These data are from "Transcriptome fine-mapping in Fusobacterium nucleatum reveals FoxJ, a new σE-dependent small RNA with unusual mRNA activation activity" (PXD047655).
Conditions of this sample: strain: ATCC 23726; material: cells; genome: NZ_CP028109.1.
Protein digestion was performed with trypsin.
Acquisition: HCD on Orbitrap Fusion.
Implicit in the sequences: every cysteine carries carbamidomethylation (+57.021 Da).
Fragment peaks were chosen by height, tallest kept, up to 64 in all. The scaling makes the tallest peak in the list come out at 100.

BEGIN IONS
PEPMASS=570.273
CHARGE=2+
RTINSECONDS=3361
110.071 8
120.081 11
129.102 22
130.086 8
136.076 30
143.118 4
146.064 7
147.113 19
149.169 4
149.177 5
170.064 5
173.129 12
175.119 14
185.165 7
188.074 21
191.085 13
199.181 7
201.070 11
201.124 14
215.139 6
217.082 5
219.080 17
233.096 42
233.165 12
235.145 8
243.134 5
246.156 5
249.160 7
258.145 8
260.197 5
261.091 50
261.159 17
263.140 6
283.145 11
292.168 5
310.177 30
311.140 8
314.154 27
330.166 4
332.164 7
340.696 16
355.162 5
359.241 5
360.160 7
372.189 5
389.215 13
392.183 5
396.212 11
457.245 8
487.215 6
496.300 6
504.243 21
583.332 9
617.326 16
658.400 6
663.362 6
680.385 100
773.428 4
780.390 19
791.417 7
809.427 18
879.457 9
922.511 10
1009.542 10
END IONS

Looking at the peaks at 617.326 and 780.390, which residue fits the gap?
The gap comes to 163.064. The residue that fits is tyrosine (Y), residue mass 163.063.

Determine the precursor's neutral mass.
Taking the proton mass 1.00728 off the m/z and then multiplying by 2 gives 1138.531 Da.

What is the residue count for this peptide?
9 residues long.

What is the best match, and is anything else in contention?
1. MEVYIDNQK [firm, 99%]

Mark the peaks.
261.091 b2 | 233.096 a2 | 136.076 imm Y | 129.102 y1-18 | 504.243 y4 | 147.113 y1 | 780.390 y6 | 617.326 y5 | 389.215 y3 | 879.457 y7 | 130.086 y1-17 | 258.145 y2-17 | 360.160 b3 | 332.164 a3 | 487.215 y4-17 | 372.189 y3-17 | 392.183 EVY internal

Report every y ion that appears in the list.
y1, y3, y4, y5, y6 and y7.

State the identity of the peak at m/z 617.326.
m/z: 617.326 | Ion: y5 | Description: the last 5 residues (IDNQK), charge 1+

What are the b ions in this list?
b2 and b3.